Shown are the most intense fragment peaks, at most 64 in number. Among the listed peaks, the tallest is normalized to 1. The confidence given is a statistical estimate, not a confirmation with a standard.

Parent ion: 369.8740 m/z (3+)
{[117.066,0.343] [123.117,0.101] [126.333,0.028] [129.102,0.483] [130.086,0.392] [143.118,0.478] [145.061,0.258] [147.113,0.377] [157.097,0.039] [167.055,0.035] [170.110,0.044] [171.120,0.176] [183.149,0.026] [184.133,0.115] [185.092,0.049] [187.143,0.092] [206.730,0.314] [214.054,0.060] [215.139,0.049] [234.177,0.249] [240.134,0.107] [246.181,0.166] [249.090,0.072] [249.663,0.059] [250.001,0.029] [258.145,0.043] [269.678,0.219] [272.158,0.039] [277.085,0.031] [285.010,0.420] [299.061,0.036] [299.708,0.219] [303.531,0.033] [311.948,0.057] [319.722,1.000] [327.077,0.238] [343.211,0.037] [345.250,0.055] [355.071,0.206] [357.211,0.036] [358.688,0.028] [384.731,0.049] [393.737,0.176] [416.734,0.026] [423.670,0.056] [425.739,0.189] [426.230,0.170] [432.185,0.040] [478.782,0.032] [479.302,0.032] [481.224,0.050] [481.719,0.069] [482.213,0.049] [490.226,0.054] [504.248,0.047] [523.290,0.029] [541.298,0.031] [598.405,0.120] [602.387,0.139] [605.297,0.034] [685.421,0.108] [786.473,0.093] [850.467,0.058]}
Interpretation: SGLTM[+15.9949]EKVVK - 99%
Chemical formula: C47H86N12O16S | Calculated monoisotopic mass: 1106.6005 Da | Mass error: -0.3 ppm | Share of listed intensity explained: 37% | Protein: DNA-directed RNA polymerase subunit Rpo1C (rpo1C, Q8U0M5) | Location: 173-182 | Protein's organism: Pyrococcus furiosus | Order not shown by the fragments: S1-G2, T4-M5, E6-K7
Fragment matches:
  147.113 y1 +K
  246.181 y2 +V
  345.250 y3 +V
  602.387 y5 +EK
  850.467 y7 +TM[+15.9949]
  425.739 y7++
  145.061 b2 +SG
  258.145 b3 +L
  129.102 y1-H2O
  130.086 y1-NH3
  685.421 y6-CH4SO
  786.473 y7-CH4SO
  393.737 y7-CH4SO++
  416.734 y7-H2O++
  240.134 b3-H2O
  117.066 a2
  272.158 int. GLT
  357.211 int. EKV
  504.248 int. M[+15.9949]EKV

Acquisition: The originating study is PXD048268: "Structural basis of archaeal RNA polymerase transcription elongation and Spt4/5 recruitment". Species: Pyrococcus furiosus. Experimental condition: material: His-tag affinity eluate from cell lysate; genotype: His-tagged rpoD (RNA polymerase subunit D); treatment: pulldown bait: His-tagged RNA polymerase; time: 12 hours growth; medium: half-strength SME with yeast extract, peptone, pyruvate; setting: 95 °C, anaerobic. The sample was digested using trypsin. The measurements were made on Q Exactive HF.